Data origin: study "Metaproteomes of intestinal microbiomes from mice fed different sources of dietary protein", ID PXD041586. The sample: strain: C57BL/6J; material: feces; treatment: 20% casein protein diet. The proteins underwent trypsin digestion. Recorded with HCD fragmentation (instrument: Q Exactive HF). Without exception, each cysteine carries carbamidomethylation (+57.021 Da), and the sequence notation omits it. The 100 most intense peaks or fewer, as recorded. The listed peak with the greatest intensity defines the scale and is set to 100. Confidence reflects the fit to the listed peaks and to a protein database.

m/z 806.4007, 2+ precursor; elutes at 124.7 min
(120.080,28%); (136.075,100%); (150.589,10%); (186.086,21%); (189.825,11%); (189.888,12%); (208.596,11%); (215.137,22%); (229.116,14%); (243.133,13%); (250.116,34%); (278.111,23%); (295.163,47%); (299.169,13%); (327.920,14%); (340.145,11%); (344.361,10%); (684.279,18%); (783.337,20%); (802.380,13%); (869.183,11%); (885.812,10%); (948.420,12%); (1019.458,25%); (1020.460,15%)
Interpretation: ELDQDTVFALANYI
Probability correct: 75%
Measured neutral mass: 1610.787 Da
Explained peaks: Y immonium = 136.075, y(2) = 295.163, NY-CO internal = 250.116, F immonium = 120.080, b(9) = 1019.458, NY internal = 278.111, a(2) = 215.137, AN internal = 186.086, b(7)-H2O = 783.337, b(6)-H2O = 684.279, b(9) isotope = 1020.460, b(2) = 243.133, LAN internal = 299.169, b(8) = 948.420, b(3)-H2O = 340.145